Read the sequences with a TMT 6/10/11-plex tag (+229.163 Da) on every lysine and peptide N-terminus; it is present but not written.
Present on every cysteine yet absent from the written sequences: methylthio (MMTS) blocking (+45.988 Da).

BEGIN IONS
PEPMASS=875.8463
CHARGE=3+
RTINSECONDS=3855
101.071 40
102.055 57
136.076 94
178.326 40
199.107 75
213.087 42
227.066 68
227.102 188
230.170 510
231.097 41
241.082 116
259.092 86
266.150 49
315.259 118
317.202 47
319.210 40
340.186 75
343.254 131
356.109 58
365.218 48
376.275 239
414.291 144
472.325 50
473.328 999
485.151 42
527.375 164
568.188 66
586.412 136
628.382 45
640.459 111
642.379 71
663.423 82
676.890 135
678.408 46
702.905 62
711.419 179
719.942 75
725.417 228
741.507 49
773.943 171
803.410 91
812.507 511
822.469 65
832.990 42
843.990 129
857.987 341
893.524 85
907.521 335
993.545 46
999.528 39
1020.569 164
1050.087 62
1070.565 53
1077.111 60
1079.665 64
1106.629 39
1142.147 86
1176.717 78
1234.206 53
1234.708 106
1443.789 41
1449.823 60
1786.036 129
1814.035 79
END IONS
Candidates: {"IAIITQREES(-h2o)PPPAVPEIPK": "fairly high"}
Formula: C115[13C]8H203N27[15N]2O33; Theoretical neutral mass: 2624.5307 Da; Intensity explained: 79%; Backbone bonds with an ion: 15 of 19; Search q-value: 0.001; Taxon: Mus musculus; Observed mass: 2624.517 Da; Order not fixed by the main ion series: Q6-E9, P16-E17
Fragment assignments:
- Q immonium, 101.071
- E immonium, 102.055
- internal PE-CO, 199.107
- internal PE, 227.102
- whole tag, 230.170
- internal EE-CO, 231.097
- internal EE-H2O, 241.082
- internal EE, 259.092
- internal PPA, 266.150
- a1, 315.259
- internal PEI, 340.186
- b1, 343.254
- internal PPAV, 365.218
- y1, 376.275
- b2, 414.291
- y2, 473.328
- b3, 527.375
- y3, 586.412
- y10-H2O^2+, 628.382
- b4, 640.459
- b9^2+, 642.379
- b10^2+, 676.890
- b11^2+, 725.417
- b5, 741.507
- b12^2+, 773.943
- y5, 812.507
- b13^2+, 822.469
- b14^2+, 857.987
- b15^2+, 907.521
- y16^2+, 993.545
- b17^2+, 1020.569
- y17^2+, 1050.087
- b18^2+, 1077.111
- y8, 1079.665
- y18^2+, 1106.629
- y19^2+, 1142.147
- y9, 1176.717
- b11, 1449.823
- a15, 1786.036
- b15, 1814.035

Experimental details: Species of origin: Mus musculus. Recorded for this sample: strain: C57BL/6J; material: quadriceps muscle; extract: TiO2 phosphopeptide enrichment (acetyl-lysine flow-through); sex: female; mixed groups: young, aged, aged + Corylin, pooled reference. Enzymatic digestion was performed using trypsin. The mass spectrometer used for acquisition was Orbitrap Fusion Lumos.